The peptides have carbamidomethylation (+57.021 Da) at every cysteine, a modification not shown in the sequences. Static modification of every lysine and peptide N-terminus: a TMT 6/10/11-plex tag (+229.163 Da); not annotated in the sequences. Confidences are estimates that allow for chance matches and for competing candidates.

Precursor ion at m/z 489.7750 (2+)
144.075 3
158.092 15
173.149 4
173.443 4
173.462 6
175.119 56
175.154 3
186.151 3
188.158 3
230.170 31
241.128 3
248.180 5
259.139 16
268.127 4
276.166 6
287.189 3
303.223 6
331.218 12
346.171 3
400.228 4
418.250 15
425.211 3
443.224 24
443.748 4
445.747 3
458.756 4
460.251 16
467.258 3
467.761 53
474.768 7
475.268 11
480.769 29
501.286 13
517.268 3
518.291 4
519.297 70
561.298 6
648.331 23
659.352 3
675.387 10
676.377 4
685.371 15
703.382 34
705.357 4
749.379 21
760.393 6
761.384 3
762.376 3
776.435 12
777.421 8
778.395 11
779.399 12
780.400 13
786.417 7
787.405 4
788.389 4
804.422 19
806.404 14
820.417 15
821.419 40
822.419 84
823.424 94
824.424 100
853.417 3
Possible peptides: {"TSTPSTR": "highly likely"}
Modifications: only the fixed ones
Mass error: +1.0 ppm
Matched intensity: 43%
Bonds covered: 5 of 6
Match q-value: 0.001
Observed mass: 977.535 Da
Stretches of unproven order: P4-S5
Fragment ions: 158.092 y1-NH3; 175.119 y1; 230.170 cleaved tag; 259.139 y2-NH3; 276.166 y2; 303.223 a1; 331.218 b1; 346.171 y3-NH3; 418.250 b2; 443.224 y4-NH3; 460.251 y4; 480.769 p-H2O++; 501.286 b3-H2O; 519.297 b3; 561.298 y5; 648.331 y6; 675.387 a5; 685.371 b5-H2O; 703.382 b5; 776.435 a6; 786.417 b6-H2O; 804.422 b6

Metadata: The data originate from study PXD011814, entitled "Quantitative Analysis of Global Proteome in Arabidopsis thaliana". The sample comes from Arabidopsis thaliana. Sample details: material: seedling. The protease here was trypsin. Measured on Q Exactive (HCD).